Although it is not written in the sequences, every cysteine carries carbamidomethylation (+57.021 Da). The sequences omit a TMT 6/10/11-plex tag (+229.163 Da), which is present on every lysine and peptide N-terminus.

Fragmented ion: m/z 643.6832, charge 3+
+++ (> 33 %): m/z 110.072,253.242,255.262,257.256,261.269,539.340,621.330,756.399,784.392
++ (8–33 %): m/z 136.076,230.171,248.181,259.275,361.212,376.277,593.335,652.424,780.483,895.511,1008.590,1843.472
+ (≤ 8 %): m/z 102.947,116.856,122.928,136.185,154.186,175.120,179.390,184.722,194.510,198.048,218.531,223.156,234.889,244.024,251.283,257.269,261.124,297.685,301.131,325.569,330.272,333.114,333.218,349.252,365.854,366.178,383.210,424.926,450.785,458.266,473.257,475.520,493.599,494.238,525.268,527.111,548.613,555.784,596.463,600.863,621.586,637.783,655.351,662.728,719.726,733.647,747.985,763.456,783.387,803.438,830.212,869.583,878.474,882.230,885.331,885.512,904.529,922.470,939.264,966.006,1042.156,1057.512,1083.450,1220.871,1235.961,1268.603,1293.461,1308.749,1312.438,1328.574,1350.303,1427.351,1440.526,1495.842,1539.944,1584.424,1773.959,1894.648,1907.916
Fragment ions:
m/z 376.277: y1 +K
m/z 539.340: y2 +Y
m/z 652.424: y3 +L
m/z 780.483: y4 +Q
m/z 895.511: y5 +D
m/z 1008.590: y6 +L
m/z 361.212: b1 +M
m/z 458.266: b2 +P
m/z 621.330: b3 +Y
m/z 784.392: b4 +Y
m/z 763.456: y4-NH3
m/z 333.218: a1
m/z 593.335: a3
m/z 756.399: a4
m/z 261.124: internal-PY
m/z 301.131: internal-YH
m/z 366.178: internal-HLD
m/z 494.238: internal-HLDQ
m/z 110.072: H immonium
m/z 136.076: Y immonium
m/z 230.171: intact tag
Hits:
  MPYYHLDQLYK: confident
Modified residues: only the fixed ones | Formula: C86[13C]8H139N17[15N]2O22S | Monoisotopic mass: 1928.0272 Da | Precursor mass error: +0.3 ppm | Explained intensity: 55% | Backbone bonds with an ion: 10 of 10 | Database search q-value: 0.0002 | From protein: Uncharacterized protein (MGAL_10B001637, A0A8B6CB58) | Position in protein: 174-184 | Species: Mytilus galloprovincialis

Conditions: Sampled organism(s): Mytilus galloprovincialis. Experimental condition: run type: fraction series; material: gills; mixed conditions: control, solvent control (acetone) and TDCPP 10 µg/L at 7 and 28 days; extract: high pH reversed-phase peptide fraction; fraction: fraction 6. Proteolysis was carried out with trypsin. These spectra were measured on LTQ Orbitrap Elite.